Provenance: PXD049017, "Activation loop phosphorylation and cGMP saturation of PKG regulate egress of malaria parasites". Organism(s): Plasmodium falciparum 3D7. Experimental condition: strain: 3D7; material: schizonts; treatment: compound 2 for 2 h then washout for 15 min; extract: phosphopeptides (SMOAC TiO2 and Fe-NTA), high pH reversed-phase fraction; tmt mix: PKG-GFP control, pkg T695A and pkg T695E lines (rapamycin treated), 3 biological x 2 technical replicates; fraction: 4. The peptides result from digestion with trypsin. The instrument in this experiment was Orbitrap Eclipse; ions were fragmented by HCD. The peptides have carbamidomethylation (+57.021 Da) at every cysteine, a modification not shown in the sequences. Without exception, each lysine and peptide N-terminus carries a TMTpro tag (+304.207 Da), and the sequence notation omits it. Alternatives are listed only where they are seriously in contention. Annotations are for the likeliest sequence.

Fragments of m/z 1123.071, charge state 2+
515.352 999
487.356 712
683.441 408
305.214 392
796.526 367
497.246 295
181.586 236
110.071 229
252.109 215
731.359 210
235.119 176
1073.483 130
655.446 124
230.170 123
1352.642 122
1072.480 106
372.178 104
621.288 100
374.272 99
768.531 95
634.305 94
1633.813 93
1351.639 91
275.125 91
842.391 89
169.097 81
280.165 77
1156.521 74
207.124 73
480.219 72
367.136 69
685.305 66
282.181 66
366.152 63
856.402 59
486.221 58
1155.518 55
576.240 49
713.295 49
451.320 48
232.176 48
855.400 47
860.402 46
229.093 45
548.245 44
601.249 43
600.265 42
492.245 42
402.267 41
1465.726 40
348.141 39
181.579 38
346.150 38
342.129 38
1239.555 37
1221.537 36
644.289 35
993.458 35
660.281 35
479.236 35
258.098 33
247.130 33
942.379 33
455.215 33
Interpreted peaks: 497.25 [y4]; 634.31 [y5 +H]; 731.36 [y6 +P]; 860.40 [y7 +E]; 1072.48 [y9 +PD]; 402.27 [b1 +P]; 515.35 [b2 +I]; 683.44 [b4 +PA]; 796.53 [b5 +L]; 479.24 [y4-18]; 480.22 [y4-17]; 842.39 [y7-18]; 1155.52 [y10-98]; 1351.64 [y12-98]; 374.27 [a1]; 487.36 [a2]; 655.45 [a4]; 768.53 [a5]; 169.10 [int. PA]; 207.12 [int. PH-28]; 229.09 [int. NN]; 235.12 [int. PH]; 247.13 [int. HH-28]; 252.11 [int. HN]; 275.13 [int. HH]; 282.18 [int. IPA]; 342.13 [int. PDE]; 366.15 [int. HNN]; 372.18 [int. PHH]; 486.22 [int. PHHN]; 576.24 [int. PDEPH]; 600.27 [int. PHHNN]; 110.07 [Imm-H]; 305.21 [intact tag]; 1073.48 [y9 iso1]; 1156.52 [y10-98 iso1]; 1352.64 [y12-98 iso1]
Candidates, best first: {"PIPALPVT[+79.9663]PDEPHHNNI": "near certain"}
PTMs: phosphorylation on T8
Molecular formula: C92[13C]7H155N24[15N]2O31P
Calculated monoisotopic mass: 2244.1265 Da
Intensity explained: 79%
Backbone bonds with an ion: 9 of 16
Protein's organism: Plasmodium falciparum